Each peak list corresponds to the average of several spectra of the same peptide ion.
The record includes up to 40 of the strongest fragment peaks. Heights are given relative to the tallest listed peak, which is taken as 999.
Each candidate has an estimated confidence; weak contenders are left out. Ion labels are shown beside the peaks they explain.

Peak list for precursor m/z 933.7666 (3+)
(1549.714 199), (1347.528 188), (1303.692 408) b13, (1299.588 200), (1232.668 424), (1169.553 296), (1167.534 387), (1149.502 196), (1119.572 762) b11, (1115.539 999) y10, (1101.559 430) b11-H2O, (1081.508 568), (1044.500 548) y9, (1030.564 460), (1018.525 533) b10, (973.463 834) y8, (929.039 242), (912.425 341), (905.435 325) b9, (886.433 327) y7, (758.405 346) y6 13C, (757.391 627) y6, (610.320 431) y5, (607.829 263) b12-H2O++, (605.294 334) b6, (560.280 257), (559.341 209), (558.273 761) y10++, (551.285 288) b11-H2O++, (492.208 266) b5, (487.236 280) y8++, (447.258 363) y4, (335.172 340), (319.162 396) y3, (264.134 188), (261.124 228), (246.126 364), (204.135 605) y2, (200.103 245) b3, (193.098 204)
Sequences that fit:
  AAGYELGKDITLAMDC[Dioxidation]AASEFYKDGK [high, 90%]
  AAGYELGKDITLAM[Dioxidation]DCAASEFYKDGK [very low, 5%]
Modifications: dioxidation on C16
Cleavages seen: 16 of 25
Source protein: Enolase (eno, P0A6P9)
Location: 232-257
Protein's organism: Escherichia coli

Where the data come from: Sampled organism(s): Escherichia coli. For these spectra the fragmentation method was HCD.